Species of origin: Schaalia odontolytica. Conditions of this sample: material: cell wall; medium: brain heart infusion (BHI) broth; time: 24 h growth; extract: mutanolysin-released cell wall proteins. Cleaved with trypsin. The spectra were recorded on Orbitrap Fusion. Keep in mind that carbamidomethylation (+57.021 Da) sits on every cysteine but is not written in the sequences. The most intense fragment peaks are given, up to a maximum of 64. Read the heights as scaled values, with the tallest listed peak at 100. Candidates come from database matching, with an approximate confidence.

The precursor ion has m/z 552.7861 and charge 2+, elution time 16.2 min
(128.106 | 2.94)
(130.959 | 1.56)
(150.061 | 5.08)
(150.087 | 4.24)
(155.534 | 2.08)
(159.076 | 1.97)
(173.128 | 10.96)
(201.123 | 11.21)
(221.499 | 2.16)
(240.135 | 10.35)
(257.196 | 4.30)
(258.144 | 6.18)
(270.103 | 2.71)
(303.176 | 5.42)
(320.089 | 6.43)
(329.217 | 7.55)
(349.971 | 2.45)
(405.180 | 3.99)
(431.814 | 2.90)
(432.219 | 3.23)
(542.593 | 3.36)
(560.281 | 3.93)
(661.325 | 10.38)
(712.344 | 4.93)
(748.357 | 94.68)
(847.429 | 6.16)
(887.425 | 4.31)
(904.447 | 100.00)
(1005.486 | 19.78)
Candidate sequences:
- VTGVSTQEQR (confidence 0.99)
Modifications: none
Molecular formula: C44H77N15O18
Precursor mass error: +0.5 ppm
Explained intensity: 84%
Cleavages seen: 8 of 9
Protein's organism: Schaalia odontolytica
Fragment matches:
(128.106 | 2.94) "unknown"
(130.959 | 1.56) "unknown"
(150.061 | 5.08) "unknown"
(150.087 | 4.24) "unknown"
(155.534 | 2.08) "unknown"
(159.076 | 1.97) "TG internal"
(173.128 | 10.96) "a2"
(201.123 | 11.21) "b2"
(221.499 | 2.16) "unknown"
(240.135 | 10.35) "b3-H2O"
(257.196 | 4.30) "unknown"
(258.144 | 6.18) "b3"
(270.103 | 2.71) "unknown"
(303.176 | 5.42) "y2"
(320.089 | 6.43) "unknown"
(329.217 | 7.55) "unknown"
(349.971 | 2.45) "unknown"
(405.180 | 3.99) "unknown"
(431.814 | 2.90) "unknown"
(432.219 | 3.23) "y3"
(542.593 | 3.36) "unknown"
(560.281 | 3.93) "y4"
(661.325 | 10.38) "y5"
(712.344 | 4.93) "unknown"
(748.357 | 94.68) "y6"
(847.429 | 6.16) "y7"
(887.425 | 4.31) "y8-NH3"
(904.447 | 100.00) "y8"
(1005.486 | 19.78) "y9"